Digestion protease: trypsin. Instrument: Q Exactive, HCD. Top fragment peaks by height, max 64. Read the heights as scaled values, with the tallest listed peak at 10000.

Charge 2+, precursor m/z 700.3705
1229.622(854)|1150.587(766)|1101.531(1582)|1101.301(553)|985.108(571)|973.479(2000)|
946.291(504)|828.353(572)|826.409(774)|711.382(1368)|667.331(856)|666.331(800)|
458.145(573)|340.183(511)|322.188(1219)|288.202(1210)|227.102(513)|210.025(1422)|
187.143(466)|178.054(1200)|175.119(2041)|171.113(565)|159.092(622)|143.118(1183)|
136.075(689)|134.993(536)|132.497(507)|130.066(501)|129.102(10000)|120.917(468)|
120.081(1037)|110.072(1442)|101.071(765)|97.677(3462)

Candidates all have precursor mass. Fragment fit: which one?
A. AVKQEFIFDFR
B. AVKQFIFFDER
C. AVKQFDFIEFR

AVKQFDFIEFR, choice C. Tally of matched b and y ions: 6 for A, 6 for B and 8 for C.

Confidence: very strong
What each peak is:
101.071  immonium Q
120.081  immonium F
143.118  a(2)
171.113  b(2)
175.119  y(1)
322.188  y(2)
711.382  y(5)
826.409  y(6)
973.479  y(7)
1101.531  y(8)
1229.622  y(9)